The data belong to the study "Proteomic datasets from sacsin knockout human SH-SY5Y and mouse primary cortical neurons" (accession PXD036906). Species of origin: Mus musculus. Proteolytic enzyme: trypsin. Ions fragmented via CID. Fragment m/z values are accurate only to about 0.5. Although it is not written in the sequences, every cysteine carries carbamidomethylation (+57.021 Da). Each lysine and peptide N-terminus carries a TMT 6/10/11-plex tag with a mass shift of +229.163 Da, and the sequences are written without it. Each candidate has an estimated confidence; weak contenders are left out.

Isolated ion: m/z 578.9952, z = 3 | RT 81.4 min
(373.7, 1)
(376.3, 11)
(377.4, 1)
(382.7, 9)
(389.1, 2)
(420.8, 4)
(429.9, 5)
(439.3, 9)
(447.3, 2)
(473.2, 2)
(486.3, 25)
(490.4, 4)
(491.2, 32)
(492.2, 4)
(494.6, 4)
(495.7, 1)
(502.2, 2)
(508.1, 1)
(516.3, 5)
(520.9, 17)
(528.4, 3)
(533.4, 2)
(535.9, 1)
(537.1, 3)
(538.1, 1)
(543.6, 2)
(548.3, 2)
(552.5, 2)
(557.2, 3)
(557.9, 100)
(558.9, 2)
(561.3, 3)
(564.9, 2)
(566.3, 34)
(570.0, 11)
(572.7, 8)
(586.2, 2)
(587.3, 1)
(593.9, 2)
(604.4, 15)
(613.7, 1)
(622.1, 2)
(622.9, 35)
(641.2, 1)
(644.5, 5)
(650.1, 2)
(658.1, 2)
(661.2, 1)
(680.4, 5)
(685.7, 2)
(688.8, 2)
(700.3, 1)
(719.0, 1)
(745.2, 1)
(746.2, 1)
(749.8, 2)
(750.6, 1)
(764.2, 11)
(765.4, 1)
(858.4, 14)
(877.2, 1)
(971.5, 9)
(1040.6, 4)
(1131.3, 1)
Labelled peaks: 376.3 = y(1), 491.2 = y(2), 604.4 = y(3), 764.2 = y(4), 382.7 = y(4)++, 439.3 = y(5)++, 858.4 = b(6), 429.9 = b(6)++, 971.5 = b(7), 486.3 = b(7)++, 566.3 = b(8)++, 622.9 = b(9)++, 680.4 = b(10)++, 473.2 = y(2)-H2O, 420.8 = b(6)-H2O++, 377.4 = y(1) 13C, 492.2 = y(2) 13C
Proposed peptides:
* LEDASILCLDK [very strong]
Chemical formula: C70[13C]8H133N15[15N]2O24S
Precursor mass error: -0.1 ppm
Matched intensity: 51%
Backbone bonds with an ion: 5 of 10
Protein: Guanylate cyclase soluble subunit alpha-1 (Gucy1a1, Q9ERL9)
Precursor neutral mass: 1733.964 Da
Order not shown by the fragments: L1-I6